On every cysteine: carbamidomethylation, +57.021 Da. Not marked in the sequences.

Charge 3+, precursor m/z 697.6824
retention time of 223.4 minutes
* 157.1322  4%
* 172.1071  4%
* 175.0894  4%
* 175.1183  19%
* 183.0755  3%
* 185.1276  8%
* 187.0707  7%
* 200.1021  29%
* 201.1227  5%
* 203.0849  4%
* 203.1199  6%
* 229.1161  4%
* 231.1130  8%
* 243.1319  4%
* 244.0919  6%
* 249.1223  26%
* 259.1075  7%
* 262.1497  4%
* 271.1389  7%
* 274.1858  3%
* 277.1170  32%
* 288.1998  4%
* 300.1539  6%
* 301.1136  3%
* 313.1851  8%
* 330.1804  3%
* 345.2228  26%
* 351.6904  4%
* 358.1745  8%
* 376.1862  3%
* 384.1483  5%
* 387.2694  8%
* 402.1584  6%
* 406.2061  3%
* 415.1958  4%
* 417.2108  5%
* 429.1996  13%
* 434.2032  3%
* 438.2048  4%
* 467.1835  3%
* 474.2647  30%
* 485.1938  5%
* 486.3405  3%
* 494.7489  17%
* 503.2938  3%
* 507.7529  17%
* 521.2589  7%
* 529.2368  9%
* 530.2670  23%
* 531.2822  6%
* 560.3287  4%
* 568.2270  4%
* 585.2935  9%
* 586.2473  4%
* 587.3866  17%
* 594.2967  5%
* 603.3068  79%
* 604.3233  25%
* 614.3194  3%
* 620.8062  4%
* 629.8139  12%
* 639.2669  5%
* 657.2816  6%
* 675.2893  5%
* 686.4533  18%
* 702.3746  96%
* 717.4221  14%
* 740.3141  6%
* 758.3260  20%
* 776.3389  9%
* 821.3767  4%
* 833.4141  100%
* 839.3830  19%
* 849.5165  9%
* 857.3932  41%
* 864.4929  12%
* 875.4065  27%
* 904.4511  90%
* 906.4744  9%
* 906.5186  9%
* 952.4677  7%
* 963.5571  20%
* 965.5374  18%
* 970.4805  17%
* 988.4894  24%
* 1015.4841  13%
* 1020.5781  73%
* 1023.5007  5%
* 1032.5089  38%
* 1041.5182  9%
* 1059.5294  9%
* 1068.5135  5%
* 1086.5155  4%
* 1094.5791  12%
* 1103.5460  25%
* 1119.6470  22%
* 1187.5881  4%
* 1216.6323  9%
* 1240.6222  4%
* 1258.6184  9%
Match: AGDGTTTATVLAQAMVEEGLR 0.99
Modified residues: none | Molecular formula: C86H147N25O33S | Monoisotopic mass: 2090.0314 Da | Matched intensity: 62% | Bonds covered: 16 of 20 | Measured neutral mass: 2090.025 Da
Explained peaks: 157.13 int. LA-CO, 172.11 int. AQ-CO, 175.09 int. AM-CO, 175.12 y1+, 185.13 int. LA, 187.07 int. EG, 200.10 int. AQ, 201.12 int. TV, 203.08 int. AM, 203.12 int. MV-CO, 229.12 int. VE, 231.11 int. MV, 244.09 b3+, 271.14 int. AQA, 288.20 y2+, 300.15 int. EGL, 301.11 b4+, 313.19 int. LAQ, 345.22 y3+, 351.69 y6++, 384.15 b5-H2O+, 402.16 b5+, 417.21 y7++, 474.26 y4+, 485.19 b6-H2O+, 507.75 y9-H2O++, 585.29 y5-H2O+, 586.25 b7-H2O+, 603.31 y5+, 657.28 b8-H2O+, 675.29 b8+, 702.37 y6+, 758.33 b9-H2O+, 776.34 b9+, 833.41 y7+, 857.39 b10-H2O+, 875.41 b10+, 904.45 y8+, 970.48 b11-H2O+, 988.49 b11+, 1015.48 y9-NH3+, 1032.51 y9+, 1041.52 b12-H2O+, 1059.53 b12+, 1086.52 y10-NH3+, 1103.55 y10+, 1187.59 b13+, 1216.63 y11+, 1258.62 b14+
Another precursor seems to contribute: EFVGGGYVTVLVR (2+), giving 274.19 y2+, 277.12 b2+, 376.19 b3+, 387.27 y3+, 486.34 y4+, 587.39 y5+, 686.45 y6+, 849.52 y7+, 963.56 y9+, 1020.58 y10+, 1119.65 y11+

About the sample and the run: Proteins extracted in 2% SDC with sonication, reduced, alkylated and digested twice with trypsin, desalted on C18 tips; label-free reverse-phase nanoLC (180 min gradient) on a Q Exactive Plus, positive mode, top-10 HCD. Sample details: organism: Synechococcus; treatment: cyanophage infection. The proteins were cleaved with trypsin. Acquired with HCD fragmentation.